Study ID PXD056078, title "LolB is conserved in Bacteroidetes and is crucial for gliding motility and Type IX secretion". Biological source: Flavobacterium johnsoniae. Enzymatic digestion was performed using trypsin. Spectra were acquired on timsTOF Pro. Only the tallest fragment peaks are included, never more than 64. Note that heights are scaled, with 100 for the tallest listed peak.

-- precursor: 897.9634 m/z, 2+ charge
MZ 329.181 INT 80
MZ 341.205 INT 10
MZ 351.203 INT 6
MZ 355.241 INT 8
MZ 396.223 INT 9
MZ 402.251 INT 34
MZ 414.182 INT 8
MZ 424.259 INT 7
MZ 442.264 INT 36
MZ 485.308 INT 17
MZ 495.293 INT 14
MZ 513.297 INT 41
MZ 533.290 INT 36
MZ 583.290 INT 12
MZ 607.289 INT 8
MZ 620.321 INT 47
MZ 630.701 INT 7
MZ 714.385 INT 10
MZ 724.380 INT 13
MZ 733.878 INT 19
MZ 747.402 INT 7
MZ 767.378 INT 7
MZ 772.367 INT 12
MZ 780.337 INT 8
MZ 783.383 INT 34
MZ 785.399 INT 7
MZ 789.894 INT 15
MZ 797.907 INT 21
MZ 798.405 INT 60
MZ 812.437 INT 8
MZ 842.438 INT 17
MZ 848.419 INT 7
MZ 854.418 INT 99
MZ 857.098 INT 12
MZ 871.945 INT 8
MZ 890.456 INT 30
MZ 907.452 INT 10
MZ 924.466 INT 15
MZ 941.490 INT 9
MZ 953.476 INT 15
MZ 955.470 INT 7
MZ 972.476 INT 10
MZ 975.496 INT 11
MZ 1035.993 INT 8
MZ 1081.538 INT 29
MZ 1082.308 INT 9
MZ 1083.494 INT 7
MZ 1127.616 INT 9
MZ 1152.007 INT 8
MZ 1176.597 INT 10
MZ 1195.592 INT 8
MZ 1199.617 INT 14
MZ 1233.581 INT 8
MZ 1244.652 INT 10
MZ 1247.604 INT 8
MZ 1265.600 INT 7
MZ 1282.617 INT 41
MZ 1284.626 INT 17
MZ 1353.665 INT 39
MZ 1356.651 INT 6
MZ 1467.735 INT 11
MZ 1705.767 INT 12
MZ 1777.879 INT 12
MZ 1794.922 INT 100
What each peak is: 329.181 = b3 | 402.251 = y3 | 424.259 = b4-H2O | 442.264 = b4 | 485.308 = a5 | 495.293 = b5-H2O | 513.297 = b5 | 533.290 = y4 | 620.321 = y5 | 714.385 = b7 | 733.878 = y13²⁺ | 783.383 = y6 | 797.907 = y14²⁺ | 842.438 = b8 | 854.418 = y7 | 924.466 = b9-NH3 | 941.490 = b9 | 953.476 = y8 | 1081.538 = y9 | 1195.592 = y10 | 1265.600 = y11-NH3 | 1282.617 = y11 | 1353.665 = y12 | 1794.922 = precursor
Interpretation: TVQIASNQVAYSMLNR
Posterior probability: 99%
PTMs: none
Explained intensity: 63%
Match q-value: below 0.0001
Measured neutral mass: 1793.912 Da
Residues whose order the peaks leave open: T1-V2, L14-R16